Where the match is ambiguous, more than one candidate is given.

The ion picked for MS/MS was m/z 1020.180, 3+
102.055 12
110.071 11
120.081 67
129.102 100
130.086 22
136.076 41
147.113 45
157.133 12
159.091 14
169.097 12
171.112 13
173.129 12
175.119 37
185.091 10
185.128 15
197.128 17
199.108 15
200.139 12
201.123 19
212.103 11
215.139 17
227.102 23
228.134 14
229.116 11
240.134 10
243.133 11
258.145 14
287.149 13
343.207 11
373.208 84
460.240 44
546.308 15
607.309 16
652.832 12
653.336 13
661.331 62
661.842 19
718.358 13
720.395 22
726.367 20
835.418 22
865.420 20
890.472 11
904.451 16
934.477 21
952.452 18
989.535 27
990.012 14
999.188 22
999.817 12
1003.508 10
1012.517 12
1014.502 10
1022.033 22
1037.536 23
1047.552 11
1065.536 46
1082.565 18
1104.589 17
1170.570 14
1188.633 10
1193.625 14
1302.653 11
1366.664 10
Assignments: 147.113 is y1, 373.208 is y3, 460.240 is y4, 607.309 is y5, 720.395 is y6, 835.418 is y7, 934.477 is y8, 1104.589 is y10, 1366.664 is y12, 546.308 is b4, 661.331 is b5, 718.358 is b6, 865.420 is b7, 952.452 is b8, 1065.536 is b9, 1193.625 is b10, 661.842 is b11²⁺, 726.367 is b12²⁺, 904.451 is b15²⁺, 129.102 is y1-H2O, 130.086 is y1-NH3, 258.145 is y2-H2O, 1302.653 is y12-CH4SO, 287.149 is b2-NH3, 652.832 is b11-H2O²⁺, 653.336 is b11-NH3²⁺, 1037.536 is a9, 1014.502 is p-NH3³⁺, 171.112 is int GL, 173.129 is int SL-CO, 185.091 is int SP, 199.108 is int PE-CO, 201.123 is int SL, 215.139 is int IE-CO, 227.102 is int PE, 229.116 is int DL, 243.133 is int IE, 102.055 is imm(E), 120.081 is imm(F)
Proposed peptide: FRIEDGFSLKEQ[+0.9840]LQDM[+15.9949]GLVDLFSPEK, likely, 75% or FRIEDGFSLKEQLQDM[+15.9949]GLVDLFSPEK via the M+1 peak, long shot, 15% or FRIEDGFSLKEQLQ[+0.9840]DM[+15.9949]GLVDLFSPEK, long shot, 5%
From protein: Antithrombin-III (SERPINC1, P01008)
Residues: 355-380
Organism: Homo sapiens
Observed mass: 3057.518 Da

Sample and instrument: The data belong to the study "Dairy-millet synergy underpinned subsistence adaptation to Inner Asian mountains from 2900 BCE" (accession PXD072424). This one is from Homo sapiens. Sample conditions: material: dental calculus; extract: EDTA demineralization, FASP tryptic digest. The proteins had been digested by trypsin. The mass spectrometer used for acquisition was Q Exactive HF.